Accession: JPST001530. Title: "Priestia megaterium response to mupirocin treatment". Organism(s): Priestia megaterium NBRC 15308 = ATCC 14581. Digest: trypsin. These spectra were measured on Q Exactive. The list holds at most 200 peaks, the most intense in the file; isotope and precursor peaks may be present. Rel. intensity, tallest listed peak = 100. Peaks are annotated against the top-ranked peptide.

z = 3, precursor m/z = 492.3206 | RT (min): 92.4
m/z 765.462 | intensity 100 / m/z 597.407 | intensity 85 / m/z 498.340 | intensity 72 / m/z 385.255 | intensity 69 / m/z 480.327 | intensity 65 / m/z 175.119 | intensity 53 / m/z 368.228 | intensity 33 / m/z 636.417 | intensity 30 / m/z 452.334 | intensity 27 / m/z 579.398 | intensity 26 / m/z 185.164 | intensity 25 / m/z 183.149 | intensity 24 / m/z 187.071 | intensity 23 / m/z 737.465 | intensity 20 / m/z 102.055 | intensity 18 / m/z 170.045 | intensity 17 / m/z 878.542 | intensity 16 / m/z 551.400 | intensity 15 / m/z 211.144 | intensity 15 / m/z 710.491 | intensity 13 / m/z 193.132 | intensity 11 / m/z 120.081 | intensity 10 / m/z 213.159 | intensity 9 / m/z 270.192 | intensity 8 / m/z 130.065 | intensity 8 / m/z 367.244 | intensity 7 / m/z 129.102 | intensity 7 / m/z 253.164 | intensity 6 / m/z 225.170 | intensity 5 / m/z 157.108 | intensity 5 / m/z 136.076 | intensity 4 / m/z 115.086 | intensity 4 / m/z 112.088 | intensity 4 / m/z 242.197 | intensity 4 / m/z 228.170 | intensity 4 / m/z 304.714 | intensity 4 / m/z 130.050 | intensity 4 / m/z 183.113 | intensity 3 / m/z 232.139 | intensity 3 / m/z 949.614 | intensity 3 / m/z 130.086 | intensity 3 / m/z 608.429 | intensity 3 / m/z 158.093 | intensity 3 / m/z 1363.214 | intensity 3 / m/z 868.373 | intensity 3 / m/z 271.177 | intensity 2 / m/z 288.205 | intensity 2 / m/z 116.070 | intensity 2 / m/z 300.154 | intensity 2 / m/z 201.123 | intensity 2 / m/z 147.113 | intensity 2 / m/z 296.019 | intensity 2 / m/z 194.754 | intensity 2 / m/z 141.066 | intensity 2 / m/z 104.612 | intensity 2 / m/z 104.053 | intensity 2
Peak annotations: b7 = 765.462 | y5 = 597.407 | y4 = 498.340 | y3 = 385.255 | b4 = 480.327 | y1 = 175.119 | y3-NH3 = 368.228 | b6 = 636.417 | a4 = 452.334 | b5 = 579.398 | IV-CO internal = 185.164 | LP-CO internal = 183.149 | GE internal = 187.071 | a7 = 737.465 | immonium E = 102.055 | b8 = 878.542 | a5 = 551.400 | LP internal = 211.144 | y6 = 710.491 | y3++ = 193.132 | IV internal = 213.159 | b2 = 270.192 | b3 = 367.244 | b2-NH3 = 253.164 | y1-H2O = 157.108 | immonium R-NH3 = 112.088 | a2 = 242.197 | y1-NH3 = 158.093 | y2-NH3 = 271.177 | y2 = 288.205 | GEI internal = 300.154
Candidate: RLPIVGEIVLPIR [secure, 99%]
Calculated mass: 1473.9395 Da
Mass error: +0.3 ppm
Protein: Prephenate dehydratase (pheA, A0A0B6AUN6)
Residues: 72-84
Order not fixed by the main ion series: R1-L2